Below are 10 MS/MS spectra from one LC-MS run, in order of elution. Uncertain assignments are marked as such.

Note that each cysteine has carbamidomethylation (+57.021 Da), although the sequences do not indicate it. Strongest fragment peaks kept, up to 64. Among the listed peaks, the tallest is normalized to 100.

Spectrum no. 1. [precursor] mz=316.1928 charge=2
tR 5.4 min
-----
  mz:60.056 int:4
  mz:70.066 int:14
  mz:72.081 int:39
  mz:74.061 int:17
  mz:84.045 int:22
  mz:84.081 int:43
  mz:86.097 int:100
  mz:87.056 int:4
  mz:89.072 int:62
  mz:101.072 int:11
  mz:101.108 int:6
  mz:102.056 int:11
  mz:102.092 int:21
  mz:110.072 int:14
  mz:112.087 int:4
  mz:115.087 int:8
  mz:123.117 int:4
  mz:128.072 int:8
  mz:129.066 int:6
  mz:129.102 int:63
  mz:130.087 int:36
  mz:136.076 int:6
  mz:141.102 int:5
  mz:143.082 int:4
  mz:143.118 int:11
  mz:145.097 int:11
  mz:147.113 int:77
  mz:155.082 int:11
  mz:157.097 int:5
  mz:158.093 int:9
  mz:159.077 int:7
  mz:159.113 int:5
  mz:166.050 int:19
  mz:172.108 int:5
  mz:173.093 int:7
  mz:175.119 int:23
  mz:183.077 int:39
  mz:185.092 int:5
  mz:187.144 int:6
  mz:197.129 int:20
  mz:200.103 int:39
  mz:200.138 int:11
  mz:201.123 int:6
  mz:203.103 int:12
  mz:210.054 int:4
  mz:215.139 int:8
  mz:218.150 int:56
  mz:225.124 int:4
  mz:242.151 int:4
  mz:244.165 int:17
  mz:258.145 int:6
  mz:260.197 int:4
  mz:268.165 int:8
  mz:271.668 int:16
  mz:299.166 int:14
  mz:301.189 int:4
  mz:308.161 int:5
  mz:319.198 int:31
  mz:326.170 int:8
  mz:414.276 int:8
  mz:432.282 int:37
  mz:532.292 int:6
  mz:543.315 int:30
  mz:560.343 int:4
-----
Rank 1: not identified

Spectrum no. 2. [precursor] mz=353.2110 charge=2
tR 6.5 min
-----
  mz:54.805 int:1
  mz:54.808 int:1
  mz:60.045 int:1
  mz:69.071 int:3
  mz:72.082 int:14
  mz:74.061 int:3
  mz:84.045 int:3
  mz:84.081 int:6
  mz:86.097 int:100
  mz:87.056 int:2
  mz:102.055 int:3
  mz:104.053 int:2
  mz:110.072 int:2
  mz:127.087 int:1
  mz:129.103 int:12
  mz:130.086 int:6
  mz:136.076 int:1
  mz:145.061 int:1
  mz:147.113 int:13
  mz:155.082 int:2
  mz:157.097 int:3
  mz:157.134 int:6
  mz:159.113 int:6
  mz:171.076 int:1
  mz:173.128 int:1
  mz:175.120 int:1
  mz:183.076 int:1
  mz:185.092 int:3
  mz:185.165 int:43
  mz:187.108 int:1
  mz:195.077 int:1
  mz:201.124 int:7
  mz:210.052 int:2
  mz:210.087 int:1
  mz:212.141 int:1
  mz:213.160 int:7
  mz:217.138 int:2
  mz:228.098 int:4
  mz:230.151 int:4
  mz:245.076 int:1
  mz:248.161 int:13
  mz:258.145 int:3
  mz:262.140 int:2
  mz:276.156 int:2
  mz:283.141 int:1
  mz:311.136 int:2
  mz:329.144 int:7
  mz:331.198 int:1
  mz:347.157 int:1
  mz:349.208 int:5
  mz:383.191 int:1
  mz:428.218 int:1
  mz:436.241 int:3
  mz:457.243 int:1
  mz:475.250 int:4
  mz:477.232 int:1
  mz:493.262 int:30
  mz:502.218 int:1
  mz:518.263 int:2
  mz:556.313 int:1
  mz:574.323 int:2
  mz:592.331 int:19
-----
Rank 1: IVGSTTK
Est. probability: 98%
Peak identities:
m/z 60.05: Imm-S
m/z 72.08: Imm-V
m/z 74.06: Imm-T
m/z 84.08: Imm-K-NH3
m/z 86.10: Imm-L/I
m/z 129.10: y1-H2O
m/z 130.09: y1-NH3
m/z 145.06: internal GS
m/z 147.11: y1
m/z 157.10: internal VG
m/z 185.17: a2
m/z 213.16: b2
m/z 230.15: y2-H2O
m/z 248.16: y2
m/z 331.20: y3-H2O
m/z 347.16: internal GSTT
m/z 349.21: y3
m/z 436.24: y4
m/z 475.25: y5-H2O
m/z 493.26: y5
m/z 574.32: y6-H2O
m/z 592.33: y6

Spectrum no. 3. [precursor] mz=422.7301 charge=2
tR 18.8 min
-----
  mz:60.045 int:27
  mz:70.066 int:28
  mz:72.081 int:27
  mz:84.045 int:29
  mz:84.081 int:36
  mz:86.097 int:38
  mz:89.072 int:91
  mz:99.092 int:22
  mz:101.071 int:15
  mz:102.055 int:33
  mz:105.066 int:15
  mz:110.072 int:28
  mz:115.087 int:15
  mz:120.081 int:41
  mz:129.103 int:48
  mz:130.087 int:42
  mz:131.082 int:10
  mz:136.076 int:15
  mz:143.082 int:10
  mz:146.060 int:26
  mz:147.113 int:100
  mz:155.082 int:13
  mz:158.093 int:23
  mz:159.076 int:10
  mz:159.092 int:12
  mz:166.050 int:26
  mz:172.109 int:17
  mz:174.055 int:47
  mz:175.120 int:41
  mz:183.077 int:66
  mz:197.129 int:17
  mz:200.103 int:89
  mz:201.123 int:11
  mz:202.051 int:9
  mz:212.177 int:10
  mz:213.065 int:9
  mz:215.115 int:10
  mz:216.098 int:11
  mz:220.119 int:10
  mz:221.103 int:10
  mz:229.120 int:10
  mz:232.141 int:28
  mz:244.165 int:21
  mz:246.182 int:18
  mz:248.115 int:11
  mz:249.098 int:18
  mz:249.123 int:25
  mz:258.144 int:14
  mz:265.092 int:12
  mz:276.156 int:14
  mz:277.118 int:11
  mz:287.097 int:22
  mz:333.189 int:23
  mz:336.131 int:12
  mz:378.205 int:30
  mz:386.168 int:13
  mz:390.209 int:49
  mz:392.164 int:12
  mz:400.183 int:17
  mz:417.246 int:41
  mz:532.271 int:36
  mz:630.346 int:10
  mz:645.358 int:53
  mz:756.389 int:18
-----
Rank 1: AQLDGNVK
Est. probability: 95%
Peak identities:
m/z 72.08: Imm-V
m/z 84.05: Imm-Q-NH3
m/z 84.08: Imm-K-NH3
m/z 86.10: Imm-L/I
m/z 101.07: Imm-Q
m/z 129.10: y1-H2O
m/z 130.09: y1-NH3
m/z 147.11: y1
m/z 172.11: a2
m/z 183.08: b2-NH3
m/z 200.10: b2
m/z 246.18: y2
m/z 287.10: internal DGN
m/z 378.21: y7-H2O++
m/z 386.17: internal DGNV
m/z 400.18: internal LDGN
m/z 417.25: y4
m/z 532.27: y5
m/z 645.36: y6
m/z 756.39: y7-NH3

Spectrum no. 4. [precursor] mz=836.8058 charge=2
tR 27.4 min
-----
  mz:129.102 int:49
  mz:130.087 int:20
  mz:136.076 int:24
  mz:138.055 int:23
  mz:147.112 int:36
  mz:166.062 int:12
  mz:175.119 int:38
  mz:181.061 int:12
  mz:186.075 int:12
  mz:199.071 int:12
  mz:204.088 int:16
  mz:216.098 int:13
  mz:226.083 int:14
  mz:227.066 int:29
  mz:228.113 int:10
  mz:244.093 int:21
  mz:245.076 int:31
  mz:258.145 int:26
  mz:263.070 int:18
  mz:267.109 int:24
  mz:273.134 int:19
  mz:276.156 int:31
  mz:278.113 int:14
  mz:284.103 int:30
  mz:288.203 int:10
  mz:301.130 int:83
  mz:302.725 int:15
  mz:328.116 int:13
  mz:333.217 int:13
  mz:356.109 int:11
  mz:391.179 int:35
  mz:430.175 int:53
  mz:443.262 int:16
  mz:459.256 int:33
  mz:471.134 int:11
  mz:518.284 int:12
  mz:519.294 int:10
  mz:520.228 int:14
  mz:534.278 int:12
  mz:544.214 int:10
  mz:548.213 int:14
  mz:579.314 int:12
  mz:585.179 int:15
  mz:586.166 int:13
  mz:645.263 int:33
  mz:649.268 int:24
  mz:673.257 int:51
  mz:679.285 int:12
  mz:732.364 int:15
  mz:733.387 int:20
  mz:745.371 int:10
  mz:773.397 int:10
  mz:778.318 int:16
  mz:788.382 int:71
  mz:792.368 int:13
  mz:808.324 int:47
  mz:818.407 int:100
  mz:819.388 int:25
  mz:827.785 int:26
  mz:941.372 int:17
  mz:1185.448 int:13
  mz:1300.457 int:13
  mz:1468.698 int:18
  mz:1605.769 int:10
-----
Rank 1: QDEDDEYEEEDEK
Est. probability: 99%
Peak identities:
m/z 129.10: y1-H2O
m/z 130.09: y1-NH3
m/z 136.08: Imm-Y
m/z 147.11: y1
m/z 216.10: a2
m/z 226.08: b2-H2O
m/z 227.07: b2-NH3
m/z 244.09: b2
m/z 258.15: y2-H2O
m/z 276.16: y2
m/z 356.11: b3-NH3
m/z 391.18: y3
m/z 471.13: b4-NH3
m/z 520.23: y4
m/z 585.18: b5-H2O
m/z 586.17: b5-NH3
m/z 649.27: y5
m/z 778.32: y6
m/z 827.79: p-H2O++
m/z 941.37: y7
m/z 1185.45: y9
m/z 1300.46: y10

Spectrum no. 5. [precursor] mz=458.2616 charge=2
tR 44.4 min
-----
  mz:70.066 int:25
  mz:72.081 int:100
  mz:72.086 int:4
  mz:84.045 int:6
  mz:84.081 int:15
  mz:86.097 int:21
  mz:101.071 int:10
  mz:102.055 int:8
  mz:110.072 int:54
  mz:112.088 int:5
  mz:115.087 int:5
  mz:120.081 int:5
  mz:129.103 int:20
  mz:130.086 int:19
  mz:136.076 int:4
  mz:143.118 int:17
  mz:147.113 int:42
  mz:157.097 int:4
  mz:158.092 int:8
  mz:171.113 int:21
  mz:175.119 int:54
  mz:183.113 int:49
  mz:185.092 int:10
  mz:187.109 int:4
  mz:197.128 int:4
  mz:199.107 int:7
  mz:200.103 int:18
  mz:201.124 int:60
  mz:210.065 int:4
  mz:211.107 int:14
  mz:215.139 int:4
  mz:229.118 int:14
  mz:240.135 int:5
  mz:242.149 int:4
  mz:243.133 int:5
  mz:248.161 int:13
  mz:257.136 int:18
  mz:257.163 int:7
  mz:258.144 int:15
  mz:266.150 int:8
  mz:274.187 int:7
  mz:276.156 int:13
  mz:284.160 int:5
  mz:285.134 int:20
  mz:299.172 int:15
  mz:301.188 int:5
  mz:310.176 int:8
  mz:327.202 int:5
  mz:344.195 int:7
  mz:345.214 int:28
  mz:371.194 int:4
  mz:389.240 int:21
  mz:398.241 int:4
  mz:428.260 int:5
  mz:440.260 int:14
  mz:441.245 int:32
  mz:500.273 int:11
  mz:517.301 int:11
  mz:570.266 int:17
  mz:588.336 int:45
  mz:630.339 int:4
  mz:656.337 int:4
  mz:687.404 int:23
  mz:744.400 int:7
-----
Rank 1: EVVAQLEK
Est. probability: 98%
Peak identities:
m/z 72.08: Imm-V
m/z 84.05: Imm-E-H2O
m/z 84.08: Imm-K-NH3
m/z 86.10: Imm-L/I
m/z 101.07: Imm-Q
m/z 102.06: a1
m/z 129.10: y1-H2O
m/z 130.09: y1-NH3
m/z 143.12: internal VA-CO
m/z 147.11: y1
m/z 171.11: internal VA
m/z 200.10: internal AQ
m/z 201.12: a2
m/z 211.11: b2-H2O
m/z 215.14: internal LE-CO
m/z 229.12: b2
m/z 242.15: internal QL
m/z 243.13: internal LE
m/z 258.14: y2-H2O
m/z 276.16: y2
m/z 299.17: internal VAQ
m/z 310.18: b3-H2O
m/z 371.19: internal QLE
m/z 389.24: y3
m/z 398.24: internal VVAQ
m/z 500.27: y4-NH3
m/z 517.30: y4
m/z 588.34: y5
m/z 687.40: y6

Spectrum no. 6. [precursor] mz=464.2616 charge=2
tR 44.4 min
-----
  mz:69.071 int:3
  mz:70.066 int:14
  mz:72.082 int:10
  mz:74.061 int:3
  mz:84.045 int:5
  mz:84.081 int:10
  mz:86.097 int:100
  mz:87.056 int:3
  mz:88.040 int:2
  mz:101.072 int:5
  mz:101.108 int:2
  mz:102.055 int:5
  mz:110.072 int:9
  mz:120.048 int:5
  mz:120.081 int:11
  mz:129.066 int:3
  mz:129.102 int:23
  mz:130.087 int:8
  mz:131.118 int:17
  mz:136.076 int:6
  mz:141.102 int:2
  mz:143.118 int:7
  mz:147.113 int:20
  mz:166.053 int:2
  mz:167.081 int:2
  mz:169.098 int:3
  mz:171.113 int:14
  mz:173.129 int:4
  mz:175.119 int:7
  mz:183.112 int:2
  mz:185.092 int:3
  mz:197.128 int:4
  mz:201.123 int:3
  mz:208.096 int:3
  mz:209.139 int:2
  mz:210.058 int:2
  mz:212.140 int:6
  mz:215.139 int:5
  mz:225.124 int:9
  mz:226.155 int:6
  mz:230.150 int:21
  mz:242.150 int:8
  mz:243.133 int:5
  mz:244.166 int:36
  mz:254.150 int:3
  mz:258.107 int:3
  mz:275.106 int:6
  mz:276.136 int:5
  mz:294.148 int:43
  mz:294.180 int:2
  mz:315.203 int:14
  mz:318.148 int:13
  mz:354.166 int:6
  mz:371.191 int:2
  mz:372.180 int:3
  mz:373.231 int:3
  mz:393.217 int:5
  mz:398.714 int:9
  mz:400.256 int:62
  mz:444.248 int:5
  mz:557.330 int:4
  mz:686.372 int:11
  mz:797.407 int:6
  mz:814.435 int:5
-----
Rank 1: IQELEAPK
Est. probability: 50%
Also possible: IQEIEAPK (prob. 50%)
Peak identities (top candidate):
m/z 70.07: Imm-P
m/z 84.05: Imm-E-H2O
m/z 84.08: Imm-K-NH3
m/z 86.10: Imm-L/I
m/z 101.07: Imm-Q
m/z 101.11: Imm-K
m/z 102.06: Imm-E
m/z 129.10: y1-H2O
m/z 130.09: y1-NH3
m/z 141.10: internal AP-CO
m/z 147.11: y1
m/z 169.10: internal AP
m/z 215.14: internal EL-CO
m/z 225.12: b2-NH3
m/z 226.16: y2-H2O
m/z 242.15: b2
m/z 243.13: internal EL
m/z 244.17: y2
m/z 258.11: internal QE
m/z 315.20: y3
m/z 354.17: b3-NH3
m/z 371.19: b3
m/z 372.18: internal ELE
m/z 398.71: y7-H2O++
m/z 444.25: y4
m/z 557.33: y5
m/z 686.37: y6
m/z 797.41: y7-NH3
m/z 814.44: y7

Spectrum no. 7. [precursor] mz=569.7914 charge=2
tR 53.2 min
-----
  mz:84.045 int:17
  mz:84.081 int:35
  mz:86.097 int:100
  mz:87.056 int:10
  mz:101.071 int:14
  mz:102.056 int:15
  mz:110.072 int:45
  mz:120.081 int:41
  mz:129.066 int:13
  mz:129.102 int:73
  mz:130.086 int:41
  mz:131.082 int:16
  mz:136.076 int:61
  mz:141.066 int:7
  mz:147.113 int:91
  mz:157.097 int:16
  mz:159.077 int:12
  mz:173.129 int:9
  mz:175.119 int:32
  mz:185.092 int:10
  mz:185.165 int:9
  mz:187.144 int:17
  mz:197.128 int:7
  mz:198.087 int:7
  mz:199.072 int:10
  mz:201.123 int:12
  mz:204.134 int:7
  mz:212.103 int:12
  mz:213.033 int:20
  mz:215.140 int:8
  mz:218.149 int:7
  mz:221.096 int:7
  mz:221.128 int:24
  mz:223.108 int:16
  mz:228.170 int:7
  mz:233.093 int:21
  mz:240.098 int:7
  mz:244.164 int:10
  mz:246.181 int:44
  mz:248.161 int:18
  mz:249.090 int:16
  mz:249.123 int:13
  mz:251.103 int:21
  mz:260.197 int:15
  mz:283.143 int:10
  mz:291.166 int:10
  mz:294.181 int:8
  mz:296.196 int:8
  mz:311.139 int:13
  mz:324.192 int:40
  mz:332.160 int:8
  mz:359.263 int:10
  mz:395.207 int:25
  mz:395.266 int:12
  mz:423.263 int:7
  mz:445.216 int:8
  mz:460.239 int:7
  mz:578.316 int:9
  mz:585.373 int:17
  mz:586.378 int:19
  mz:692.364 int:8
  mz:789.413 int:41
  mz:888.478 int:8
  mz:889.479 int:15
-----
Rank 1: YSVPNSSLSGK
Est. probability: 95%
Peak identities:
m/z 84.08: Imm-K-NH3
m/z 86.10: Imm-L/I
m/z 87.06: Imm-N
m/z 129.10: y1-H2O
m/z 130.09: y1-NH3
m/z 136.08: Imm-Y
m/z 147.11: y1
m/z 204.13: y2
m/z 223.11: a2
m/z 233.09: b2-H2O
m/z 251.10: b2
m/z 291.17: y3
m/z 332.16: b3-H2O
m/z 395.21: y8++
m/z 578.32: y6
m/z 692.36: y7
m/z 789.41: y8
m/z 888.48: y9

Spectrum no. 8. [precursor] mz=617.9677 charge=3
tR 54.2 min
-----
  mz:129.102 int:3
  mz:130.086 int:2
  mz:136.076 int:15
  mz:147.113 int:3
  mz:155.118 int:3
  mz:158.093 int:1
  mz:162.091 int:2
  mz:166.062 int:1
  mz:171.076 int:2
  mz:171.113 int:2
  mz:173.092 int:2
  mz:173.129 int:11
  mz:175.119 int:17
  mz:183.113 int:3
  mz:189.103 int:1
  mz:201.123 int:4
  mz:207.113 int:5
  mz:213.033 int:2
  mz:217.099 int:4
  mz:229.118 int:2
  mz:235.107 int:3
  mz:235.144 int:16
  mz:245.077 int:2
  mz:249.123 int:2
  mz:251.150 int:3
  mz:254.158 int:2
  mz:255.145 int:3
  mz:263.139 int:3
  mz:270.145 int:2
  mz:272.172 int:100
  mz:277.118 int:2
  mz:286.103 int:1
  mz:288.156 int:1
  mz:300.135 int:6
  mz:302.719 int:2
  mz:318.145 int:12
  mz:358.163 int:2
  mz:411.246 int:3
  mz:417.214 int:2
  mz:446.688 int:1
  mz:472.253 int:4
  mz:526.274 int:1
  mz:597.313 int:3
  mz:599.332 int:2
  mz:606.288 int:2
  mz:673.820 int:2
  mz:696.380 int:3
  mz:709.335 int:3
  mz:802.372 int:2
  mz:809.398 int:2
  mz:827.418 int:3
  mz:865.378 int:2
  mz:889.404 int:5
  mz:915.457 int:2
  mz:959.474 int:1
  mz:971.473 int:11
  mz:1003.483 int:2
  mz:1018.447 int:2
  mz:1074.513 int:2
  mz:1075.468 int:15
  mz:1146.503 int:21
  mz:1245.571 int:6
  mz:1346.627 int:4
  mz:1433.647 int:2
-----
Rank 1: FSTVAGESGSADTVRDPR
Est. probability: 90%
Peak identities:
m/z 158.09: y1-NH3
m/z 171.11: internal VA
m/z 173.13: internal TV-CO
m/z 175.12: y1
m/z 183.11: internal TV-H2O
m/z 201.12: internal TV
m/z 207.11: a2
m/z 217.10: b2-H2O
m/z 235.11: b2
m/z 255.15: y2-NH3
m/z 270.15: internal STV-H2O
m/z 272.17: y2
m/z 288.16: internal STV
m/z 318.15: b3-H2O
m/z 417.21: b4-H2O
m/z 472.25: internal DTVR
m/z 526.27: y4-NH3
m/z 673.82: y13++
m/z 709.34: y14++
m/z 809.40: y16++
m/z 1346.63: y13

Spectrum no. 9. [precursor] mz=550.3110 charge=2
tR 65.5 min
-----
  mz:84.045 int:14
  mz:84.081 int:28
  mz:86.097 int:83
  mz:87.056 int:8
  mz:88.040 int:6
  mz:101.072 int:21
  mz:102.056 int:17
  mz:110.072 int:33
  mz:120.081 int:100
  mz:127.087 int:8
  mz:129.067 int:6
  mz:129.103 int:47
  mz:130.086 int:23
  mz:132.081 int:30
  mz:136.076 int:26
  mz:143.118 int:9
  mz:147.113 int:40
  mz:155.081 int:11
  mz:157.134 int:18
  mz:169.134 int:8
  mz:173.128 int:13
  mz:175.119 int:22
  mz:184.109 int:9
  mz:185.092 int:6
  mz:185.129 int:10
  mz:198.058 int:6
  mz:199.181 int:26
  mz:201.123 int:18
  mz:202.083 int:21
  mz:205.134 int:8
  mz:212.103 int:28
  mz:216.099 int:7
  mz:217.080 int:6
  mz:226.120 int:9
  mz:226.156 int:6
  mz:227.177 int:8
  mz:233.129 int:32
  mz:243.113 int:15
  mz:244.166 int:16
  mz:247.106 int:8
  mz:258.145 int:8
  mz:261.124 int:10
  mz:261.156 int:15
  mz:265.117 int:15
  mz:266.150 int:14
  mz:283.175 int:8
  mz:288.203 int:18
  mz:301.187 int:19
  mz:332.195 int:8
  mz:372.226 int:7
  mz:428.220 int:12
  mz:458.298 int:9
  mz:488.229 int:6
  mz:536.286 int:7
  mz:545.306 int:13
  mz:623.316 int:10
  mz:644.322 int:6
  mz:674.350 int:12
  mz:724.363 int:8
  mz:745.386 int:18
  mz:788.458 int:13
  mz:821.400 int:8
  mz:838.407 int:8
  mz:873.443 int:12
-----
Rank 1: LLQAEGAELR
Est. probability: 90%
Peak identities:
m/z 84.05: Imm-E-H2O
m/z 86.10: Imm-L/I
m/z 101.07: Imm-Q
m/z 102.06: Imm-E
m/z 175.12: y1
m/z 199.18: a2
m/z 227.18: b2
m/z 288.20: y2
m/z 428.22: y8-H2O++
m/z 545.31: y5
m/z 674.35: y6
m/z 745.39: y7
m/z 873.44: y8

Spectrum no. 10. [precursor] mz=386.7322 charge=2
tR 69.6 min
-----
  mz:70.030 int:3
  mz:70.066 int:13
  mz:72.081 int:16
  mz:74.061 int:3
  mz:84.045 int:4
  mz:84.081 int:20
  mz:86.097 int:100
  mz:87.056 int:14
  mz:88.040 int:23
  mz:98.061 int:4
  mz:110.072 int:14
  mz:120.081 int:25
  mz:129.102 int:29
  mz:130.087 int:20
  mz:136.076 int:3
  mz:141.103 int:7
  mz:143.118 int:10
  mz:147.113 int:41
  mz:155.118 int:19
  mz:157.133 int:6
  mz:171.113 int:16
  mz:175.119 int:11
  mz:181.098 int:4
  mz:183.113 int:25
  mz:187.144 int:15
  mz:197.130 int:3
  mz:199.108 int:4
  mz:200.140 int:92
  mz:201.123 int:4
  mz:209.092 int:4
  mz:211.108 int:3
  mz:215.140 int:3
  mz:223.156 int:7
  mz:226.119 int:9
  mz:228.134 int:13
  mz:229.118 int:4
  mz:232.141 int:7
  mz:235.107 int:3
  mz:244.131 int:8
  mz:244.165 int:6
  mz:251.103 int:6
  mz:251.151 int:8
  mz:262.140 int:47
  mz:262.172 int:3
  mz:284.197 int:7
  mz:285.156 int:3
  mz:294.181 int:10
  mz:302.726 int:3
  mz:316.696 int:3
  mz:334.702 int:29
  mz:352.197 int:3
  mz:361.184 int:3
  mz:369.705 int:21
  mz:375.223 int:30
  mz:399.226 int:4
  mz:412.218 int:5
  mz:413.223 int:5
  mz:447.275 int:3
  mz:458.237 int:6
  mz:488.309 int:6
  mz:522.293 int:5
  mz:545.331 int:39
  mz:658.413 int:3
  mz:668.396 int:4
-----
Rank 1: NLGLLDK
Est. probability: 95%
Peak identities:
m/z 84.08: Imm-K-NH3
m/z 86.10: Imm-L/I
m/z 87.06: a1
m/z 88.04: Imm-D
m/z 129.10: y1-H2O
m/z 130.09: y1-NH3
m/z 143.12: internal LG-CO
m/z 147.11: y1
m/z 171.11: internal LG
m/z 200.14: a2
m/z 201.12: internal LD-CO
m/z 211.11: b2-NH3
m/z 228.13: b2
m/z 229.12: internal LD
m/z 244.13: y2-H2O
m/z 262.14: y2
m/z 284.20: internal LGL
m/z 285.16: b3
m/z 375.22: y3
m/z 399.23: internal GLLD
m/z 488.31: y4
m/z 545.33: y5
m/z 658.41: y6

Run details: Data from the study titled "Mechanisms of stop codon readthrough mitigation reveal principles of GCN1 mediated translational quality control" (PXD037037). The study covers Caenorhabditis elegans and Homo sapiens. The proteins had been digested by trypsin. Run on Q Exactive HF, fragmented with HCD.